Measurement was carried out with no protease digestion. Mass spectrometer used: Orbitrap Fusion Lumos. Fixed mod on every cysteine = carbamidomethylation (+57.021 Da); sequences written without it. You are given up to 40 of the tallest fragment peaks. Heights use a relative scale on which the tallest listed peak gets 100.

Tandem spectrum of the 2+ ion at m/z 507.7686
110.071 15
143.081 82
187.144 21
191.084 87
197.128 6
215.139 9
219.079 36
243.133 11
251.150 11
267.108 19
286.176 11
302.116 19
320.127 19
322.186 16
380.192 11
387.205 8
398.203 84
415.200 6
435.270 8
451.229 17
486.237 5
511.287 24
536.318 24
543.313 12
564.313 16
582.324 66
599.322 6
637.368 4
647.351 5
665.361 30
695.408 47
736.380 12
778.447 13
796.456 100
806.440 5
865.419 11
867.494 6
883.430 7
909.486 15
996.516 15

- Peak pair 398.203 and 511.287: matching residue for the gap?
  Observed difference: 113.084. Matching residue: leucine or isoleucine (L/I). Residue mass: 113.084.

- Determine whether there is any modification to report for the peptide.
  No, none to report.

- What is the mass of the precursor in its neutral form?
  The neutral mass is 1013.523 Da, from (m/z − 1.00728) × 2.

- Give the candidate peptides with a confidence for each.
  SMTLAIHEI
Reliability: 99%

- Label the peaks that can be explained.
  110.071 → imm(H)
187.144 → int TL-CO
191.084 → a2+
197.128 → int TL-H2O
215.139 → int TL
219.079 → b2+
243.133 → y2-H2O+
251.150 → int IH
267.108 → int HE
286.176 → int TLA
302.116 → b3-H2O+
320.127 → b3+
322.186 → int AIH
380.192 → y3-H2O+
398.203 → y3+
415.200 → b4-H2O+
435.270 → int LAIH
451.229 → int AIHE
486.237 → b5-H2O+
511.287 → y4+
564.313 → y5-H2O+
582.324 → y5+
599.322 → b6-H2O+
695.408 → y6+
736.380 → b7-H2O+
778.447 → y7-H2O+
796.456 → y7+
865.419 → b8-H2O+
883.430 → b8+
909.486 → y8-H2O+

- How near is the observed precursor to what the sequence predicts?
  From the calculated m/z, 507.7681, an error of +1.1 ppm follows.

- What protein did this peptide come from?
  Sphingolipid delta(4)-desaturase DES1 (DEGS1, O15121, Homo sapiens), residues 83 to 91.

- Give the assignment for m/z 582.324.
  The identity of the m/z 582.324 peak is y5+: the last 5 residues (AIHEI), charge 1+.